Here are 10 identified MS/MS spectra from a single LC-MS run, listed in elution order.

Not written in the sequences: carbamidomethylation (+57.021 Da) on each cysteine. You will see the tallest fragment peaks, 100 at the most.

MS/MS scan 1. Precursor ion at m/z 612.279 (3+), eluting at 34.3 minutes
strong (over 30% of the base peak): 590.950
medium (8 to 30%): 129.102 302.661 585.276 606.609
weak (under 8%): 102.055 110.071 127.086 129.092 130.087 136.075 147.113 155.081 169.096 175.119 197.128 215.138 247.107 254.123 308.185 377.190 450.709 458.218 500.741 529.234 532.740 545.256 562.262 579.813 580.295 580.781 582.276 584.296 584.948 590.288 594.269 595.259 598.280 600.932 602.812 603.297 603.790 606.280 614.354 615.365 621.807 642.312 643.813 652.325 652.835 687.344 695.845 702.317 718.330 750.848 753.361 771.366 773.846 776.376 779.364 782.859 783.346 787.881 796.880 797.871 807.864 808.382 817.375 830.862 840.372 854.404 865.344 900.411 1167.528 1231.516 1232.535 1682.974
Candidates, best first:
1. NREEIEM[Oxidation]PTDSRGER [0.90]
Modified residues: oxidation on M7; Molecular formula: C71H119N25O30S; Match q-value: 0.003
Labelled peaks:
* 102.06 = E immonium
* 175.12 = y1+
* 254.12 = b2-NH3+
* 302.66 = y5++
* 450.71 = y8-NH3++
* 500.74 = y9-CH4SO++
* 529.23 = b4+
* 532.74 = y9++
* 590.95 = precursor-CH4SO+++
* 606.28 = precursor-H2O+++
* 606.61 = precursor-NH3+++
* 642.31 = b5+
* 702.32 = y6-NH3+
* 718.33 = y12++
* 750.85 = y13-CH4SO++
* 753.36 = b6-H2O+
* 771.37 = b6+
* 773.85 = y13-H2O++
* 782.86 = y13++
* 830.86 = b14++
* 854.40 = b7-CH4SO+
* 900.41 = y8-NH3+
* 1167.53 = b10-CH4SO+
* 1231.52 = b10+

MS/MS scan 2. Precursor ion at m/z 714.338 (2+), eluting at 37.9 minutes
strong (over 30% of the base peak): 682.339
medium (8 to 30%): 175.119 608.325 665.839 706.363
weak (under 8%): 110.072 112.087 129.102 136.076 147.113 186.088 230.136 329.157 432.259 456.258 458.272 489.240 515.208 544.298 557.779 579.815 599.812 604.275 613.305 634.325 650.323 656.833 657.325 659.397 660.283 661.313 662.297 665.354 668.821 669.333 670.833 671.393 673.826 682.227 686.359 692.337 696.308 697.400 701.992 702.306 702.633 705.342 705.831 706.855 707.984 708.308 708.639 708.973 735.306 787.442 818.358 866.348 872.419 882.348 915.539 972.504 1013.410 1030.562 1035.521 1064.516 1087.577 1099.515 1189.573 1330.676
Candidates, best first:
1. RGDIGNTSAM[Oxidation]YAR [0.90]
Modified residues: oxidation on M10; Molecular formula: C57H94N20O21S; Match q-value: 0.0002
Labelled peaks:
* 112.09 = R-NH3 immonium
* 136.08 = Y immonium
* 175.12 = y1+
* 329.16 = b3+
* 613.31 = b6+
* 650.32 = y6-CH4SO+
* 682.34 = precursor-CH4SO++
* 696.31 = y6-H2O+
* 705.83 = precursor-NH3++
* 872.42 = b9+
* 1035.52 = y10-CH4SO+
* 1099.52 = y10+

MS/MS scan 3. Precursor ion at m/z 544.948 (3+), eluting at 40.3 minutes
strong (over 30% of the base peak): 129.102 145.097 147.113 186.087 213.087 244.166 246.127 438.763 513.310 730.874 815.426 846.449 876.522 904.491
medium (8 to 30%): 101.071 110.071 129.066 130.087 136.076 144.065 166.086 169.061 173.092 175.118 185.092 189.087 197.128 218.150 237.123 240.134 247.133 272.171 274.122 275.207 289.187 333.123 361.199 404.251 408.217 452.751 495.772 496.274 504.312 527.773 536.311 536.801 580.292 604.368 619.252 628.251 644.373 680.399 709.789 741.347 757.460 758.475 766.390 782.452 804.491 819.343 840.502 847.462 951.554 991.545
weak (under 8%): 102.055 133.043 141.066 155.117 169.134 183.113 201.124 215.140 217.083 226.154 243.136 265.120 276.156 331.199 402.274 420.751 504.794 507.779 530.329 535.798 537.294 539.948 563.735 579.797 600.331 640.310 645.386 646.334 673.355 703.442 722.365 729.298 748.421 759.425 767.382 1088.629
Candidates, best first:
1. TADEQHFTVTVEKK [0.99]
Modified residues: none; Molecular formula: C71H113N19O25; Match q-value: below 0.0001; Protein match: Ribosome maturation factor RimP (rimP, A0A3E4IQB2)
Labelled peaks:
* 101.07 = Q immonium
* 102.06 = E immonium
* 110.07 = H immonium
* 129.10 = y1-H2O+
* 130.09 = y1-NH3+
* 145.10 = a2+
* 147.11 = y1+
* 173.09 = b2+
* 275.21 = y2+
* 404.25 = y3+
* 535.80 = y9-H2O++
* 600.33 = y10-NH3++
* 604.37 = y5+
* 673.36 = y11++
* 703.44 = y6+
* 722.37 = y12-NH3++
* 730.87 = y12++
* 766.39 = y13++
* 804.49 = y7+
* 951.55 = y8+
* 1088.63 = y9+
Likely interfering peptide: GQM[Oxidation]LNQIAAK, 2+, precursor 545.29. Ions: b2+ 186.09, y2+ 218.15, y3+ 289.19, b3+ 333.12, y4+ 402.27, y5+ 530.33, y6+ 644.37, y7+ 757.46, y8+ 904.49

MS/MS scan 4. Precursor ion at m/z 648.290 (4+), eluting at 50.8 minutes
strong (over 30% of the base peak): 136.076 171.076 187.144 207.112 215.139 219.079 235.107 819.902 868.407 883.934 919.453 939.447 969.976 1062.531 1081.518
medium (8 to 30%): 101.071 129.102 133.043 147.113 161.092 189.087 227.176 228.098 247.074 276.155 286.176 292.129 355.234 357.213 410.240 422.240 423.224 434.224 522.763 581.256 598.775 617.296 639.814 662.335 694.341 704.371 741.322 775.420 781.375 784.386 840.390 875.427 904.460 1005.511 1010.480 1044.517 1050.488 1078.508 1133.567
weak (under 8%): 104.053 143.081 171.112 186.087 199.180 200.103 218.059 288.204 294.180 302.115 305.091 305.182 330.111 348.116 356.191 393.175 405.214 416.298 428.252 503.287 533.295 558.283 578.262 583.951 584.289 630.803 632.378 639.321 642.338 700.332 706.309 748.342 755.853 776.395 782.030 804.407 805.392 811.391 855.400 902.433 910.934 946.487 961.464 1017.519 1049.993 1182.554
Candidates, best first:
1. DMTSGCTAQACNLRDNYSELRK [0.99]
Modified residues: only the fixed ones; Molecular formula: C102H168N34O39S3; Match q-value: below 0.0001
Labelled peaks:
* 101.07 = Q immonium
* 104.05 = M immonium
* 129.10 = y1-H2O+
* 133.04 = C(cam) immonium
* 136.08 = Y immonium
* 147.11 = y1+
* 219.08 = a2+
* 247.07 = b2+
* 305.09 = int. SGC
* 330.11 = b3-H2O+
* 416.30 = y3+
* 632.38 = y5+
* 700.33 = y17+++
* 704.37 = y11++
* 748.34 = y19+++
* 782.03 = y20+++
* 784.39 = y12++
* 811.39 = y13-NH3++
* 819.90 = y13++
* 875.43 = y14-NH3++
* 883.93 = y14++
* 910.93 = y15-NH3++
* 919.45 = y15++
* 961.46 = y16-NH3++
* 969.98 = y16++
* 1049.99 = y17++
* 1050.49 = y17++ iso1
* 1078.51 = y18++
Likely interfering peptide: TLAAASSLGM[Oxidation]TEK, 2+, precursor 648.33. Ions: b2+ 215.14, y2+ 276.16, b3+ 286.18, b4+ 357.21, b5+ 428.25, y5+ 581.26, y6+ 694.34, y7+ 781.38, y8+ 868.41, y9+ 939.45, y10+ 1010.48, y11+ 1081.52

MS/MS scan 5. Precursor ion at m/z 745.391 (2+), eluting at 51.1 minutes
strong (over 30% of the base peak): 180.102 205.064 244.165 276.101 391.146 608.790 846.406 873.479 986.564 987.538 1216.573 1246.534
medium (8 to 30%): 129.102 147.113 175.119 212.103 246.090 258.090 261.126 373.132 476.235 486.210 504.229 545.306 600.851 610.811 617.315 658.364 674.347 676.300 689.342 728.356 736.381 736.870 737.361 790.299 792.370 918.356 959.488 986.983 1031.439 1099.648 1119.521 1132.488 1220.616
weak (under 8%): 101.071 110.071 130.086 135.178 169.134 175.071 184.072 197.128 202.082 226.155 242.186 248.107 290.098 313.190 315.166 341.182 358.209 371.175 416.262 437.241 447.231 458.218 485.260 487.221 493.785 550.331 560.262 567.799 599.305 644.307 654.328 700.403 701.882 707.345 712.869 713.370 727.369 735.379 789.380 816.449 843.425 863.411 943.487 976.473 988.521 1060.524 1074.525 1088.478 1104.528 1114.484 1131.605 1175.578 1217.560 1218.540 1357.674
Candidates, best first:
1. SSDTILKAEELQR [0.90]
Modified residues: none; Molecular formula: C62H108N18O24; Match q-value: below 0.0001
Labelled peaks:
* 101.07 = Q immonium
* 175.07 = b2+
* 175.12 = y1+
* 290.10 = b3+
* 373.13 = b4-H2O+
* 391.15 = b4+
* 416.26 = y3+
* 437.24 = y7++
* 476.24 = a5+
* 493.79 = y8++
* 504.23 = b5+
* 545.31 = y4+
* 550.33 = y9++
* 599.31 = b6-H2O+
* 600.85 = y10++
* 617.32 = b6+
* 658.36 = y11++
* 674.35 = y5+
* 701.88 = y12++
* 727.37 = y6-H2O+
* 728.36 = y6-NH3+
* 816.45 = b8+
* 873.48 = y7+
* 986.56 = y8+
* 1074.53 = b10+
* 1099.65 = y9+
Likely interfering peptide: M[Oxidation]GAPCIGINDSGGAR, 2+, precursor 746.34. Ions: b2+ 205.06, b3+ 276.10, y5+ 447.23, y7+ 676.30, y8+ 789.38, y9+ 846.41, y10+ 959.49, y11+ 1119.52, y12+ 1216.57

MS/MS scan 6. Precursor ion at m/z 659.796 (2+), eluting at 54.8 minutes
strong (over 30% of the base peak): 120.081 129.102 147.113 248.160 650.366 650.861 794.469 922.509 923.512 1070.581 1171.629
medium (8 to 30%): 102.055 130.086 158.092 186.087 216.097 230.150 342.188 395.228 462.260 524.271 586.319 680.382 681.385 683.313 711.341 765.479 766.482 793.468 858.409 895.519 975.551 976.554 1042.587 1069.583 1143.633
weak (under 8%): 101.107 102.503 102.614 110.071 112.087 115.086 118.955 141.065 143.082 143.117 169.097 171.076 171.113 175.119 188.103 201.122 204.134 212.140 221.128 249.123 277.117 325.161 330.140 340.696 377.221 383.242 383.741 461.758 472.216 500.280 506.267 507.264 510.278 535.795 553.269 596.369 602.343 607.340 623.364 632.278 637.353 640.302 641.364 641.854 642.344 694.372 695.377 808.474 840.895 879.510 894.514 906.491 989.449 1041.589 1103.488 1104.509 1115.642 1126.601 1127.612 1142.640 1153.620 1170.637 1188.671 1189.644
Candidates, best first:
1. NTNMFASYTNR [0.90]
Modified residues: none; Molecular formula: C55H83N17O19S; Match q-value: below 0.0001
Labelled peaks:
* 112.09 = R-NH3 immonium
* 120.08 = F immonium
* 158.09 = y1-NH3+
* 175.12 = y1+
* 188.10 = a2+
* 216.10 = b2+
* 330.14 = b3+
* 553.27 = y4+
* 640.30 = y5+
* 711.34 = y6+
* 858.41 = y7+
* 989.45 = y8+
* 1103.49 = y9+
Likely interfering peptide: NARPALGIEFTK, 2+, precursor 658.87. Ions: y1+ 147.11, b2+ 186.09, y2+ 248.16, b3+ 342.19, y3+ 395.23, b5+ 510.28, y4+ 524.27, b6+ 623.36, y5+ 637.35, b7+ 680.38, y6+ 694.37, b8+ 793.47, b9+ 922.51, y9+ 975.55, b10+ 1069.58

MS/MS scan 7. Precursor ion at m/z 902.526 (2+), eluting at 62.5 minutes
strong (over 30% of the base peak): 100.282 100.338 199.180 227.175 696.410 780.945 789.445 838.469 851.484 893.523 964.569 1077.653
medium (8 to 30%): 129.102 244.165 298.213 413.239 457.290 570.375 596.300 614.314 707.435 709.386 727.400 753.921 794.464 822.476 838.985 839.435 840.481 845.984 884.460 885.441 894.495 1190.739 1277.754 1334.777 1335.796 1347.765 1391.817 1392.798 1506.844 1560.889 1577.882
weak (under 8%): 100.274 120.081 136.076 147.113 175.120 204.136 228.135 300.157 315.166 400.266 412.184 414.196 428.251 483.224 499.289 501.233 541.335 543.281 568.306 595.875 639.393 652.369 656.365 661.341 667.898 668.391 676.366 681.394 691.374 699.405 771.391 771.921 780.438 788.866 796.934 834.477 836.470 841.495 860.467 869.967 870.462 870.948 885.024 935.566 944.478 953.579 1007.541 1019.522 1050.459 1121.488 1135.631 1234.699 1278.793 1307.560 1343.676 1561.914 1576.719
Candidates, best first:
1. ILADGGSIIIGSHLGRPK [0.99]
Modified residues: none; Molecular formula: C80H138N24O23; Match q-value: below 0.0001
Labelled peaks:
* 129.10 = y1-H2O+
* 147.11 = y1+
* 199.18 = a2+
* 227.18 = b2+
* 244.17 = y2+
* 298.21 = b3+
* 300.16 = int. LAD
* 315.17 = int. GGSI
* 400.27 = y3+
* 413.24 = b4+
* 457.29 = y4+
* 570.38 = y5+
* 595.88 = y11++
* 596.30 = b7-H2O+
* 614.31 = b7+
* 639.39 = y12++
* 667.90 = y13++
* 696.41 = y14++
* 699.41 = a8+
* 707.44 = y6+
* 709.39 = b8-H2O+
* 727.40 = b8+
* 753.92 = y15++
* 780.44 = y16-H2O++
* 780.95 = b16++
* 789.45 = y16++
* 794.46 = y7+
* 822.48 = b9-H2O+
* 840.48 = b9+
* 845.98 = y17++
* 851.48 = y8+
* 893.52 = precursor-H2O++
* 935.57 = b10-H2O+
* 953.58 = b10+
* 964.57 = y9+
* 1077.65 = y10+
* 1190.74 = y11+
* 1277.75 = y12+
* 1334.78 = y13+
* 1347.77 = b14+
* 1391.82 = y14+
* 1506.84 = y15+
* 1560.89 = b16+
* 1577.88 = y16+

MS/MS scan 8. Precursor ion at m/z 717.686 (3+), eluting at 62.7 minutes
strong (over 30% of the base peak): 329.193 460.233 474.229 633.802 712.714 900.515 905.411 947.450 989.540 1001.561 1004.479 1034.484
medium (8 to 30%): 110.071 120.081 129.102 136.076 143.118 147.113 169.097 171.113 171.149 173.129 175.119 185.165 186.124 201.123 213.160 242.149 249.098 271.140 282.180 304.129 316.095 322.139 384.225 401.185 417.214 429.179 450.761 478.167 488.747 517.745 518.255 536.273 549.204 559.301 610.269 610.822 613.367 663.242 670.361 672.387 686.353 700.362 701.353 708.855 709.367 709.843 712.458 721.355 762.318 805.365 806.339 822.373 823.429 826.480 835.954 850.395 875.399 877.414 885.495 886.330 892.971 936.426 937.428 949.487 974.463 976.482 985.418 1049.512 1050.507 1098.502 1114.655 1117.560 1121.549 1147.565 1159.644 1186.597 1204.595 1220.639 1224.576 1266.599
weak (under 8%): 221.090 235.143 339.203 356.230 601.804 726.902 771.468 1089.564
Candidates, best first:
1. VYNDRDAAVISPEDNLTMK [0.90]
Modified residues: none; Molecular formula: C91H147N25O33S; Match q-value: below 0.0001; Protein match: Type II toxin-antitoxin system HipA family toxin (DWX27_23595, A0A3E4KWY9)
Labelled peaks:
* 129.10 = y1-H2O+
* 136.08 = Y immonium
* 147.11 = y1+
* 235.14 = a2+
* 242.15 = int. AAV
* 474.23 = y8++
* 517.75 = y9++
* 721.36 = y6+
* 850.40 = y7+
* 877.41 = a8+
* 905.41 = b8+
* 947.45 = y8+
* 976.48 = a9+
* 1004.48 = b9+
* 1034.48 = y9+
* 1089.56 = a10+
* 1117.56 = b10+
* 1147.57 = y10+
* 1204.60 = b11+
Likely interfering peptide: GYTLTPAQTATALK, 2+, precursor 718.39. Ions: b2+ 221.09, b3+ 322.14, b5+ 536.27, y9+ 900.52, y10+ 1001.56

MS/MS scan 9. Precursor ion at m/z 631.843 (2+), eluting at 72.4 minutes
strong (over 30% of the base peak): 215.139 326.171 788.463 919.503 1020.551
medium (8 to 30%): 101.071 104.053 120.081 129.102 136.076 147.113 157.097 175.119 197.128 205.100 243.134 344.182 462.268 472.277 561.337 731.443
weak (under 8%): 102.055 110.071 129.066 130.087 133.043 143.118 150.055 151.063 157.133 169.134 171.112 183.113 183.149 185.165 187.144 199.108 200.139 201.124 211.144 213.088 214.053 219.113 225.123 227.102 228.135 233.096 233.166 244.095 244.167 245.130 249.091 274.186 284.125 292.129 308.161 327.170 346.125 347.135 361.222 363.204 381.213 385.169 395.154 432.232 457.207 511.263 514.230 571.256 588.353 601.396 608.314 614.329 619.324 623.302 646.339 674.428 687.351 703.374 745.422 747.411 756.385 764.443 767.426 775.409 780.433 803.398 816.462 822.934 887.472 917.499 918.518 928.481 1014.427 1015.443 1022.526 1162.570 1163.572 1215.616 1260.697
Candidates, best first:
1. EITMGGIVTSVR [0.99]
Modified residues: none; Molecular formula: C53H95N15O18S; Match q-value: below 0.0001
Labelled peaks:
* 102.06 = a1+
* 104.05 = M immonium
* 143.12 = int. GI-CO
* 171.11 = int. GI
* 175.12 = y1+
* 183.11 = int. VT-H2O
* 201.12 = int. VT
* 205.10 = int. TM-CO
* 215.14 = a2+
* 225.12 = b2-H2O+
* 228.14 = int. GGI
* 233.10 = int. TM
* 243.13 = b2+
* 274.19 = y2+
* 326.17 = b3-H2O+
* 344.18 = b3+
* 361.22 = y3+
* 457.21 = b4-H2O+
* 462.27 = y4+
* 514.23 = b5-H2O+
* 561.34 = y5+
* 571.26 = b6-H2O+
* 731.44 = y7+
* 788.46 = y8+
* 919.50 = y9+
* 1020.55 = y10+

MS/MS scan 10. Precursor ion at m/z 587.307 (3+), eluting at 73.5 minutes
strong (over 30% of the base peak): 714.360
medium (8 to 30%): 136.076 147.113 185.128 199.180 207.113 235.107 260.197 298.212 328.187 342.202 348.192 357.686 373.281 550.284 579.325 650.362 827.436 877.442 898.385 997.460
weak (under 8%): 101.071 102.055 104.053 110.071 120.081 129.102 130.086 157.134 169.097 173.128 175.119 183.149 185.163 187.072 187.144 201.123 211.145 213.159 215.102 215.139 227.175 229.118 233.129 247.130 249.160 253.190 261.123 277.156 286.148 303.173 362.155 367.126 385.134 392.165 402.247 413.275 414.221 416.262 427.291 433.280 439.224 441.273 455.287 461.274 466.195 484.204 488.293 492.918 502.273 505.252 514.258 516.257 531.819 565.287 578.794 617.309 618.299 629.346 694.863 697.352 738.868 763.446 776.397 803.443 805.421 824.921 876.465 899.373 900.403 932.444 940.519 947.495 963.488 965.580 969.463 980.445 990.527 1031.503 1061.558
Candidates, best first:
1. [Gln->pyro-Glu]-QGDTVNKGDVIAYIQR [0.99]
Modified residues: cyclisation to pyroglutamate on the N-terminus; Molecular formula: C76H122N22O26; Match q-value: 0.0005
Labelled peaks:
* 101.07 = Q immonium
* 136.08 = Y immonium
* 175.12 = y1+
* 286.15 = y2-NH3+
* 367.13 = b4-H2O+
* 385.13 = b4+
* 416.26 = y3+
* 466.20 = b5-H2O+
* 484.20 = b5+
* 579.33 = y4+
* 650.36 = y5+
* 763.45 = y6+
* 898.39 = b9+
* 969.46 = a10+
* 997.46 = b10+

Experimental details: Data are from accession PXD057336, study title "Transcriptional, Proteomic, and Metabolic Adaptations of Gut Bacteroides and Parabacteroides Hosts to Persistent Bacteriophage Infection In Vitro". Enzyme: trypsin. Note that the data were acquired on Orbitrap Exploris 480 with HCD fragmentation.